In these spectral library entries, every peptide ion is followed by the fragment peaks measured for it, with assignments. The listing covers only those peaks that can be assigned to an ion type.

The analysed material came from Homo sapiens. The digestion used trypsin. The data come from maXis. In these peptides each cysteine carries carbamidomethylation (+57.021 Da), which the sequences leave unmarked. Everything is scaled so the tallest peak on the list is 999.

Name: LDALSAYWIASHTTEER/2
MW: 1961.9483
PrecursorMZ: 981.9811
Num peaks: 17
300.156 23 b3
553.299 13 b6-H2O
571.309 25 b6
635.308 15 y5
772.357 24 y6
775.873 14 y13^2
859.392 22 y7
920.448 12 b8
930.423 107 y8
1033.538 15 b9
1043.516 55 y9
1229.595 101 y10
1392.663 45 y11
1463.691 19 y12
1550.721 42 y13
1734.836 35 y15
1962.954 999 prec
Confidence: confident, 99%